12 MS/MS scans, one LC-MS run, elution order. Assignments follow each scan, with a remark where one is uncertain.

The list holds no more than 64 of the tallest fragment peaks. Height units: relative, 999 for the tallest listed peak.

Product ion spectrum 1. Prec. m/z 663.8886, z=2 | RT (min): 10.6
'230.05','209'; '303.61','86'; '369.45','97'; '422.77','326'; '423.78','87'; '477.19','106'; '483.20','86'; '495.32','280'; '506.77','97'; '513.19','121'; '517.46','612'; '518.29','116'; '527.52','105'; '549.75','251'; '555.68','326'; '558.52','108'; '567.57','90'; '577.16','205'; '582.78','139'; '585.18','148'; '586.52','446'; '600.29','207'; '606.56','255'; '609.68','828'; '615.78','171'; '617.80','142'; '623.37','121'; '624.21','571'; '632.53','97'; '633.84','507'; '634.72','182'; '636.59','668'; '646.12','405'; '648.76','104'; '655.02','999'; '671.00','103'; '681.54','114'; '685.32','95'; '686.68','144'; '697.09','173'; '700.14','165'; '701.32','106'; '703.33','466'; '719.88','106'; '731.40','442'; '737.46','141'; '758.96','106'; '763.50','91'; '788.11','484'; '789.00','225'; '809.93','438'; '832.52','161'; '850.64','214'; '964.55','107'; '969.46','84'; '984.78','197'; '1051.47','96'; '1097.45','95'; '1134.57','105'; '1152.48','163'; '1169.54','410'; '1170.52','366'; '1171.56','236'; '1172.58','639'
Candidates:
1) K(tmt)HELLNSTR	probable
Mass error: +0.6 ppm
Matched intensity: 23%
Protein: General transcription factor II-I (GTF2I, P78347)
Species: Homo sapiens
Observed mass: 1325.763 Da
Peak assignments:
y4 or b2-18: 477.19
b2: 495.32
b3: 624.21
parent-18^2: 655.02
y6-18: 685.32
y6: 703.33
b4: 737.46
y7 or b5-18: 832.52
b5: 850.64
b6: 964.55
y8: 969.46
b7: 1051.47
b8-18: 1134.57
b8: 1152.48

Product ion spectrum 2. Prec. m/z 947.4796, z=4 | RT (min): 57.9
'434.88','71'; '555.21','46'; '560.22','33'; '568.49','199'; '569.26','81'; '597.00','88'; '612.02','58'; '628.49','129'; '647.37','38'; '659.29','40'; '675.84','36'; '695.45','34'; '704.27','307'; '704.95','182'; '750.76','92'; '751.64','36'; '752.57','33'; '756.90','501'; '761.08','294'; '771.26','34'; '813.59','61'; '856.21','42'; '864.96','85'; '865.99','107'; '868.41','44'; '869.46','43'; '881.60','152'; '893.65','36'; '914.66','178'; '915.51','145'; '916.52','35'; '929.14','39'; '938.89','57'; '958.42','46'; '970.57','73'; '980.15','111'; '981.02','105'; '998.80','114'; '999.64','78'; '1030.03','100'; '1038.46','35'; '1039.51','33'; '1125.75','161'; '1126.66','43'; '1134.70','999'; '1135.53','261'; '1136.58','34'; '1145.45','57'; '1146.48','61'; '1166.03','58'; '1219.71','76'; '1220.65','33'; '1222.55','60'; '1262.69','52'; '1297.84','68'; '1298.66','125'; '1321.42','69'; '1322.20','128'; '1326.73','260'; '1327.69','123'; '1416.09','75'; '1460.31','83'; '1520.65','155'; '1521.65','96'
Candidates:
1) (tmt)-GDGGPPGM(ox)TGFPGAAGRTGPPGP(ox)SGISGPP(ox)GPP(ox)GPAGK(tmt)	outside chance
2) (tmt)-GDGGPPGM(ox)TGFPGAAGRTGP(ox)PGPSGISGPP(ox)GPP(ox)GPAGK(tmt)	outside chance
Observed mass: 3785.889 Da
Peak assignments, taking the likeliest candidate:
y7^2: 434.88
y10^2: 568.49
y11^2: 597.00
y6: 771.26
b17^2: 864.96
y7: 868.41
b8: 914.66
y21^2: 1030.03
y9: 1038.46
b11: 1219.71
b11 M+1: 1220.65
y12-17: 1262.69
b28^2: 1326.73
b31^2: 1460.31

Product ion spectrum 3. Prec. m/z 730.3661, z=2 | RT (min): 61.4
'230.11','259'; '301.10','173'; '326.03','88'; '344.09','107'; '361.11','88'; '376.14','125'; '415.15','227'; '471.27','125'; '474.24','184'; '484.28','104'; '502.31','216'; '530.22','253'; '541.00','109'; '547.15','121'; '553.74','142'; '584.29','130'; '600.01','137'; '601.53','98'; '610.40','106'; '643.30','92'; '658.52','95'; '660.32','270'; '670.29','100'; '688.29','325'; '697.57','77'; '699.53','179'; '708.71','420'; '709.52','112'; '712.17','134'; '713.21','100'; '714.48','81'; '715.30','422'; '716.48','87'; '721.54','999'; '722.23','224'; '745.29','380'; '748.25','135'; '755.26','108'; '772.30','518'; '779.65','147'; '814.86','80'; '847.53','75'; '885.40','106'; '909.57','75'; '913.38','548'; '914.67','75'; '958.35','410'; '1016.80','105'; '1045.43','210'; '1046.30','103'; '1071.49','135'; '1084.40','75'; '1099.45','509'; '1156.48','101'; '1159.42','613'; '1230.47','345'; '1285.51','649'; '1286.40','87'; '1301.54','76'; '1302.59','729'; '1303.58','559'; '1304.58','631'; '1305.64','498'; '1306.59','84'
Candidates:
1) (tmt)-ANSWGPAWGER	secure
Mass error: -2.1 ppm
Matched intensity: 56%
Protein: Tubulointerstitial nephritis antigen-like (TINAGL1, Q9GZM7)
Species: Homo sapiens
Observed mass: 1458.718 Da
Peak assignments:
b1: 301.10
y3-17: 344.09
y3: 361.11
b2: 415.15
a3: 474.24
b3-18: 484.28
b3: 502.31
y4-17: 530.22
y4: 547.15
a4: 660.32
b4-18: 670.29
b4: 688.29
y6: 715.30
y6 M+1: 716.48
parent-18^2: 721.54
b5: 745.29
y7-17: 755.26
y7: 772.30
a7: 885.40
b7: 913.38
y8: 958.35
y9: 1045.43
y9 M+1: 1046.30
a8: 1071.49
b8: 1099.45
b9: 1156.48
y10: 1159.42
b10: 1285.51
b10 M+1: 1286.40

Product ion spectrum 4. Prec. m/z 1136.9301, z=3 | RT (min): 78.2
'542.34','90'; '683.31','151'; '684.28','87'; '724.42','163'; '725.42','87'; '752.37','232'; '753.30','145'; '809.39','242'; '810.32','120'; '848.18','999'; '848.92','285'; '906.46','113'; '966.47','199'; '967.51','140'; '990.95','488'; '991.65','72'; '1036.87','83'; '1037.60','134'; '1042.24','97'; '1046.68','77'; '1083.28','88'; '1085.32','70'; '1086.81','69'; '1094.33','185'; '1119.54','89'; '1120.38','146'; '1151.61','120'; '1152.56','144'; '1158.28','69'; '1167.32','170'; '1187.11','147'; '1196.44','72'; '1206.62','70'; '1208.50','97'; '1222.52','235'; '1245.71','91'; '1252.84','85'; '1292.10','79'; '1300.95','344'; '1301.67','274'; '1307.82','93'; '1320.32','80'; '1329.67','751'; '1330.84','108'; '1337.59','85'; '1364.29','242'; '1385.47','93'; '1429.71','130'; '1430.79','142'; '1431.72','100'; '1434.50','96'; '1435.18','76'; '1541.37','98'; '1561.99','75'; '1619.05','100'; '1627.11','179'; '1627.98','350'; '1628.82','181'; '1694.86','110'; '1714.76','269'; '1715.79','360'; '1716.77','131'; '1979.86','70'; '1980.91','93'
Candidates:
1) (tmt)-GPTGPIGPP(ox)GPAGQP(ox)GDK(tmt)GEGGAP(ox)GLP(ox)GIAGPR	favoured
Observed mass: 3407.768 Da
Peak assignments:
b4: 542.34
y7: 683.31
y7 M+1: 684.28
a6: 724.42
b6: 752.37
b6 M+1: 753.30
b7: 809.39
b7 M+1: 810.32
y16^2: 848.18
b17-18^2: 848.92
b8: 906.46
y10: 966.47
y10 M+1: 967.51
y19^2: 990.95
a9: 991.65
b18^2: 1036.87
y11: 1037.60
y21^2: 1083.28
y13: 1151.61
y23^2: 1167.32
b23^2: 1222.52
y26^2: 1300.95
b13: 1301.67
y27-18^2: 1320.32
y27^2: 1329.67
y15: 1337.59
y28^2: 1385.47
b14: 1429.71
b14 M+1: 1430.79
y29^2: 1434.50
y32^2: 1561.99
y16: 1694.86
b17: 1714.76
y19: 1979.86
y19 M+1: 1980.91

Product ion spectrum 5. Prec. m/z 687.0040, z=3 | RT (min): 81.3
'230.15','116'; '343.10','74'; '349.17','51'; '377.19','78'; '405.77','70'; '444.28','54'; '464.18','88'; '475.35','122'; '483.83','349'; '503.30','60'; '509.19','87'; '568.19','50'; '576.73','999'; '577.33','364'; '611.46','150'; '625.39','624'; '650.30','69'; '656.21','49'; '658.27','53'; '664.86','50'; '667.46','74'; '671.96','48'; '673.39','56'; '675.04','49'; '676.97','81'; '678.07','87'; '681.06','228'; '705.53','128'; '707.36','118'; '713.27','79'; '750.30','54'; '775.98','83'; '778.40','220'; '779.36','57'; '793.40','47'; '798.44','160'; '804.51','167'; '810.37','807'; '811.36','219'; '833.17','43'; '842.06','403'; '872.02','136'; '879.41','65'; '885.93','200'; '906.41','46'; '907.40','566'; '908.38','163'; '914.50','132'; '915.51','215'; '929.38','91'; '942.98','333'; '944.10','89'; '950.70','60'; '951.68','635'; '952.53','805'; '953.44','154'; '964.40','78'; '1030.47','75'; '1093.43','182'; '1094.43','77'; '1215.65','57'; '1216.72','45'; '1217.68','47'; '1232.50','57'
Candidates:
1) (tmt)-FSWGAEGQ(deam)RPGFGYGGR	secure
Mass error: -0.4 ppm
Matched intensity: 64%
Protein: Myelin basic protein (MBP, P02686)
Species: Homo sapiens
Observed mass: 2057.990 Da
Peak assignments:
a1: 349.17
b1: 377.19
y8^2: 405.77
b2: 464.18
y9^2: 483.83
y5: 509.19
y11^2: 576.73
b9^2: 625.39
b3: 650.30
y6: 656.21
b10-18^2: 664.86
y13^2: 676.97
parent-18^3: 681.06
y14^2: 705.53
b4: 707.36
y7: 713.27
b12^2: 775.98
b5: 778.40
b5 M+1: 779.36
y15^2: 798.44
b13^2: 804.51
y8: 810.37
y8 M+1: 811.36
y16^2: 842.06
a6: 879.41
b14^2: 885.93
b6: 907.40
b6 M+1: 908.38
b15^2: 914.50
b16^2: 942.98
b7: 964.40
b8: 1093.43
b8 M+1: 1094.43

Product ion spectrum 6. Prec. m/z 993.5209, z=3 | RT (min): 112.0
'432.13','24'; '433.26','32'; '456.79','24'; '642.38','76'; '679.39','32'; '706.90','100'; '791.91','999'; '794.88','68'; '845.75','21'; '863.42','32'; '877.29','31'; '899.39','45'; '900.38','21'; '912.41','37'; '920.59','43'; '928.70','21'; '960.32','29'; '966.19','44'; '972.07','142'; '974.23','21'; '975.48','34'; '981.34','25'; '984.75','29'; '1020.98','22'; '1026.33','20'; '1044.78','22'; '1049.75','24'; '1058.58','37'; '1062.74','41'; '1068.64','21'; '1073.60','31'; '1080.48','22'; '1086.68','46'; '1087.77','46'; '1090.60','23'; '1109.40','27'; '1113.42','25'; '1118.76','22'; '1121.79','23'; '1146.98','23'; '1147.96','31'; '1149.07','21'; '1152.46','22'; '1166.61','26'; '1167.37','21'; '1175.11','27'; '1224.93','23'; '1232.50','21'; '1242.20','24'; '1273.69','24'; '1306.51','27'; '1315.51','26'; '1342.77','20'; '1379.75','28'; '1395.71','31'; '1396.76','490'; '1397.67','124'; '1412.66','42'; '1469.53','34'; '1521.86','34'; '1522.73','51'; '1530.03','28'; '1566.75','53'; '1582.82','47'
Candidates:
1) (tmt)-GDIGIGIAGENGLP(ox)GPP(ox)GPQGPP(ox)GYGK(tmt)	outside chance
Observed mass: 2977.541 Da
Peak assignments:
y2: 433.26
y12^2: 706.90
y14^2: 791.91
y6: 863.42
y7: 920.59
b21^2: 1058.58
y20^2: 1062.74
y24^2: 1232.50
b25^2: 1273.69
y12-17: 1395.71
b13: 1396.76
b13 M+1: 1397.67
y12: 1412.66
b15: 1566.75
y14: 1582.82

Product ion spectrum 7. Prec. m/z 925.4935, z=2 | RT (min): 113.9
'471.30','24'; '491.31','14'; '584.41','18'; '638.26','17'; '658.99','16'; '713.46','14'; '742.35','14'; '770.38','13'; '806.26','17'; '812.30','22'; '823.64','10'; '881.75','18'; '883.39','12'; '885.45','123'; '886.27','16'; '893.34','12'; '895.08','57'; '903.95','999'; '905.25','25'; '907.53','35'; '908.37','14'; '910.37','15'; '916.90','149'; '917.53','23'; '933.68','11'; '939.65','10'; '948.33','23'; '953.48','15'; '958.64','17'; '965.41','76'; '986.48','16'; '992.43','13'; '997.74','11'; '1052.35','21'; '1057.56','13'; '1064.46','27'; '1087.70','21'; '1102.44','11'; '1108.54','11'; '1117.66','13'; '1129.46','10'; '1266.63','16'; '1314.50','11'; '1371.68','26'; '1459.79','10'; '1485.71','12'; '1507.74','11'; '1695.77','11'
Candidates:
1) (tmt)-LQIWDTAGQ(deam)ERFR	favoured
2) (tmt)-LQIWDTAGQER(cit)FR	outside chance
Observed mass: 1848.972 Da
Peak assignments, taking the likeliest candidate:
b2: 471.30
b5: 885.45
b5 M+1: 886.27
y8-17: 948.33
y8: 965.41
b6: 986.48
b7: 1057.56

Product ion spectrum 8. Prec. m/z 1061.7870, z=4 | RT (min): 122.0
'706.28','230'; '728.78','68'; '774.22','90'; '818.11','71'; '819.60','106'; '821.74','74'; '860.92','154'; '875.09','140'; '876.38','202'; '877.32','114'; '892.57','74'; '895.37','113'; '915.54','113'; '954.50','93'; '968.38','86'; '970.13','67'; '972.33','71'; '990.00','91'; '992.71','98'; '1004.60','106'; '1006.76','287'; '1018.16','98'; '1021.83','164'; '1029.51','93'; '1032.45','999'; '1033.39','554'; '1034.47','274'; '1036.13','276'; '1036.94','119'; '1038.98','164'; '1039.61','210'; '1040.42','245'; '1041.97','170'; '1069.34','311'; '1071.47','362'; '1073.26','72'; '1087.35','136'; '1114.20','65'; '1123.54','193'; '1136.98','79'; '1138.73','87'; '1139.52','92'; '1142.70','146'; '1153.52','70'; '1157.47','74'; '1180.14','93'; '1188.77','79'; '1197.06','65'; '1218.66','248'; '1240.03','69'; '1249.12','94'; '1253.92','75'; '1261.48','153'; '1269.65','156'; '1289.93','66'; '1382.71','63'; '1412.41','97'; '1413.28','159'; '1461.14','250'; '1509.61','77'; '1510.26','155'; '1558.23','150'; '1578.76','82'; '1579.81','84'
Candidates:
1) (tmt)-YGPQYGHPPPPPPPPEYGPHADSPVLMVYGLDQSK(tmt) at M+1	outside chance
2) (tmt)-YGPQ(deam)YGHPPPPPPPPEYGPHADSPVLMVYGLDQSK(tmt)	outside chance
Observed mass: 4243.119 Da (M+1 peak)
Peak assignments, taking the likeliest candidate:
y4: 706.28
y5: 819.60
y6: 876.38
y6 M+1: 877.32
b6: 895.37
y26^3: 1006.76
b7: 1032.45
b7 M+1: 1033.39
b27^3: 1036.13
y27^3: 1038.98
y7: 1039.61
b17-18^2: 1041.97
b28^3: 1069.34
y28^3: 1071.47
y8: 1138.73
y19^2: 1153.52
b31^3: 1180.14
y9: 1269.65
y10: 1382.71
y24^2: 1412.41
y25^2: 1461.14
y26^2: 1509.61
y27^2: 1558.23
y12: 1578.76
y12 M+1: 1579.81

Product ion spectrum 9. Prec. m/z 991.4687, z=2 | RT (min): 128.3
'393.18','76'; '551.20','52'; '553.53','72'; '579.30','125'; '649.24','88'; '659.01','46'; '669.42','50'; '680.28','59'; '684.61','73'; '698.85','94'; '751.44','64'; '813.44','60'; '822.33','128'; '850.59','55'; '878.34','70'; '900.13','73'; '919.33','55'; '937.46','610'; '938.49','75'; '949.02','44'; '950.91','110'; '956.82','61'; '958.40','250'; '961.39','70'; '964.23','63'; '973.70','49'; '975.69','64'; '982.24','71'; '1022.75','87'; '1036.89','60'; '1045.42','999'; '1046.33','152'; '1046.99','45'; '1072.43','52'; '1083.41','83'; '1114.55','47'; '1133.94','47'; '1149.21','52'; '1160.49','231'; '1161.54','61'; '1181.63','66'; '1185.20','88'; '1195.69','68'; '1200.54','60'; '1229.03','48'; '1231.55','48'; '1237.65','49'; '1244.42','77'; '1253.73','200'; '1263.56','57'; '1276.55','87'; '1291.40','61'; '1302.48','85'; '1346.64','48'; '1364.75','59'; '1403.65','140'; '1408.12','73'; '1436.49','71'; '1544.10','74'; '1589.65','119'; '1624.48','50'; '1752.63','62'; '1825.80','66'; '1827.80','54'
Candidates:
1) (tmt)-YWTAAN(deam)SWGPAWGER	secure
Mass error: -4.7 ppm
Matched intensity: 53%
Protein: Tubulointerstitial nephritis antigen-like (TINAGL1, Q9GZM7)
Species: Homo sapiens
Observed mass: 1980.923 Da
Peak assignments:
b1: 393.18
a2: 551.20
b2: 579.30
b3: 680.28
b4: 751.44
b5: 822.33
b6-18: 919.33
b6: 937.46
b6 M+1: 938.49
y8: 958.40
y9: 1045.42
y9 M+1: 1046.33
y10: 1160.49
y10 M+1: 1161.54
y11: 1231.55
y12: 1302.48
b10-18: 1346.64
b10: 1364.75
y13: 1403.65
y14: 1589.65

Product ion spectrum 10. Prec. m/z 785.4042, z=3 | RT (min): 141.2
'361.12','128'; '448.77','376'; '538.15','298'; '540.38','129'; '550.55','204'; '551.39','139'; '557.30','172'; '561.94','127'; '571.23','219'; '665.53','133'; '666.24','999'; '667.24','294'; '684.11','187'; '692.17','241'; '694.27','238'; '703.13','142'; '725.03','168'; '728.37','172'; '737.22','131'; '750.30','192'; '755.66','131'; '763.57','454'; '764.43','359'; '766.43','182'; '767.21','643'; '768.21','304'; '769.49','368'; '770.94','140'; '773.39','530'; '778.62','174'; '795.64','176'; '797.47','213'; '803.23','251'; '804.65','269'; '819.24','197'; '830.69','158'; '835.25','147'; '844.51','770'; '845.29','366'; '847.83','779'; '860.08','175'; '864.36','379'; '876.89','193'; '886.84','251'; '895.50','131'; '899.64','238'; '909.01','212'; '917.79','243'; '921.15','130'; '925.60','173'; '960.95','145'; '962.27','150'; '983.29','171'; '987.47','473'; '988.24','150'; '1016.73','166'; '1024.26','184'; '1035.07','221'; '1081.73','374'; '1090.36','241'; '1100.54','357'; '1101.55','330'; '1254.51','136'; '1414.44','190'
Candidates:
1) (tmt)-GITNLC(cam)VIGGDGSLTGADTFR at M+1	favoured
Observed mass: 2353.191 Da (M+1 peak)
Peak assignments:
y4: 538.15
b11^2: 665.53
y6: 666.24
y6 M+1: 667.24
b12^2: 694.27
b5: 728.37
b13^2: 737.22
y7-17: 750.30
y7: 767.21
y7 M+1: 768.21
b15^2: 844.51
b17-18^2: 899.64
b7: 987.47
b19^2: 1016.73
b8: 1100.54

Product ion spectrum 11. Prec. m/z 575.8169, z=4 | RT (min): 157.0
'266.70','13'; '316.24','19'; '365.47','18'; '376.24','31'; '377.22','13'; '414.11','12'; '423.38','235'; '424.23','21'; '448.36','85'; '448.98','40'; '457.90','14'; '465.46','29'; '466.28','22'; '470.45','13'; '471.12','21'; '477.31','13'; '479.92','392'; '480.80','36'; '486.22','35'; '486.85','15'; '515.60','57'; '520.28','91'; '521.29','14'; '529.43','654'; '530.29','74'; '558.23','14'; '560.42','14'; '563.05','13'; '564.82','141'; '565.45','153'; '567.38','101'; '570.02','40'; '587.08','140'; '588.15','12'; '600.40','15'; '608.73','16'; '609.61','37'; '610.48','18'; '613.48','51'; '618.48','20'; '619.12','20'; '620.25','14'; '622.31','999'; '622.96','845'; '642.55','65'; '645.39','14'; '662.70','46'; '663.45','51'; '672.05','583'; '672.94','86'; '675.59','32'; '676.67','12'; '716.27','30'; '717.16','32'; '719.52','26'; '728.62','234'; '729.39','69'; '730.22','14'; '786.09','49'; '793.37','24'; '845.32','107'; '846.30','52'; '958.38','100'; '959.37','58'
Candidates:
1) GHYTEGAELVDAVLDVVRK(tmt)	secure
Mass error: +0.4 ppm
Matched intensity: 61%
Observed mass: 2299.238 Da
Peak assignments:
y1: 376.24
y5^2 or b8^2: 423.38
y10^3: 448.36
b9^2 or y6^2: 479.92
b10-18^2: 520.28
b10^2 or y7^2: 529.43
y8^2: 564.82
b11^2: 587.08
y9^2 or b12^2: 622.31
y10^2 or b13^2: 672.05
b7: 716.27
y11^2 or b14^2: 728.62
b8 or y5: 845.32
b9 or y6: 958.38

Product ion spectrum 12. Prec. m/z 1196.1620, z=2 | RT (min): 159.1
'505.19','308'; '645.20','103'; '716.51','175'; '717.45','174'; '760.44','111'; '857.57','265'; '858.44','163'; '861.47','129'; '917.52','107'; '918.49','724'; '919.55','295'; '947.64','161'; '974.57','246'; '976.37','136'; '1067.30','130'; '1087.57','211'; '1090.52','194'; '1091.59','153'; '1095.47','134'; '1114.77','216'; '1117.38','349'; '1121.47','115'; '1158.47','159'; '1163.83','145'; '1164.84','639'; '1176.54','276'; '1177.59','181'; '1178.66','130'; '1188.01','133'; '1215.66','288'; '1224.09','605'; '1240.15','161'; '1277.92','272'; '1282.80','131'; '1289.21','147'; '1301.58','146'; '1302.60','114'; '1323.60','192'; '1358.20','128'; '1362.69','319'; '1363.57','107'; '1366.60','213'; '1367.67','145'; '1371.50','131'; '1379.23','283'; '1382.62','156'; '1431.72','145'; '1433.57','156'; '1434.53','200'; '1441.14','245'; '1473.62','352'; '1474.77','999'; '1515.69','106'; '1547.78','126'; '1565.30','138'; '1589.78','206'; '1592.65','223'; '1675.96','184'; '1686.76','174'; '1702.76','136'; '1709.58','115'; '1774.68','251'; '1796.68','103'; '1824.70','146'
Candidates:
1) (tmt)-LLLFSDGNSQ(deam)GATPAAIEK(tmt)	uncertain
2) (tmt)-LLLFSDGN(deam)SQGATPAAIEK(tmt)	outside chance
Observed mass: 2390.309 Da
Peak assignments, taking the likeliest candidate:
y2: 505.19
b4: 716.51
y5: 760.44
y6: 857.57
y6 M+1: 858.44
b6: 918.49
b6 M+1: 919.55
a7: 947.64
b9-18: 1158.47
b9: 1176.54
b9 M+1: 1177.59
y10: 1215.66
b11: 1362.69
b11 M+1: 1363.57
b12: 1433.57
y13: 1473.62
y15: 1675.96
b15: 1702.76

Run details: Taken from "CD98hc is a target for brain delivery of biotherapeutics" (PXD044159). Derived from Homo sapiens. Digestion enzyme: trypsin. Note that the data were acquired on Orbitrap Fusion with CID fragmentation. Fragment m/z values are accurate only to about 0.5.